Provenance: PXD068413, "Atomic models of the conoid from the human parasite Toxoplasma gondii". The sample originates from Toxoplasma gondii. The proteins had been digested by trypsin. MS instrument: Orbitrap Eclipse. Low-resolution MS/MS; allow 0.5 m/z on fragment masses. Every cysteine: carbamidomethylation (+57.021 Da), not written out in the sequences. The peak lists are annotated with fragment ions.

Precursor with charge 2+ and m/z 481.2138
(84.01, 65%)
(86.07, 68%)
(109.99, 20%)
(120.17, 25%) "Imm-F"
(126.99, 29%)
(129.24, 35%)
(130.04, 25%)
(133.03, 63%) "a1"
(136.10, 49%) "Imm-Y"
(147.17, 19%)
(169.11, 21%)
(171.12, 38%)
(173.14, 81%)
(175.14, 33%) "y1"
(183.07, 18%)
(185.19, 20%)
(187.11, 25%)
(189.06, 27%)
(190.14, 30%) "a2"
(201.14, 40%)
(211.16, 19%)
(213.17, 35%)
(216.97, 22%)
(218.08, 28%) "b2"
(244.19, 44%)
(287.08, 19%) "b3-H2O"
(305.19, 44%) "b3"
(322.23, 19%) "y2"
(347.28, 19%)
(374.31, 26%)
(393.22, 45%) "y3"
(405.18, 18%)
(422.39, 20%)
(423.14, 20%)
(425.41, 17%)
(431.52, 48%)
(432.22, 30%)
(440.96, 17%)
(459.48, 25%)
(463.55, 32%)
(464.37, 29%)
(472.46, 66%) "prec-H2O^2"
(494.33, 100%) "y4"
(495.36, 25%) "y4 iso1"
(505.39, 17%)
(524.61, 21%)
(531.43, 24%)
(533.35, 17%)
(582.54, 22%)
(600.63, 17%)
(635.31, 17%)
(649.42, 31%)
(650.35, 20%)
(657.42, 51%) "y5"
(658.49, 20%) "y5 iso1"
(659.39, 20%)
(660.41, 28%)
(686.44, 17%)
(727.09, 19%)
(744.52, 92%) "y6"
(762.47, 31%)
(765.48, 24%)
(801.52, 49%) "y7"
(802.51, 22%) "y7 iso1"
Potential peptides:
  CGSYTAFR | 99%
Mods: only the fixed ones; Precursor mass error: +0.7 ppm; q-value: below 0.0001; Protein match: Ubiquitin-like domain-containing protein (TGME49_278780, S8ESJ2); Position in protein: 403-410; Observed mass: 960.413 Da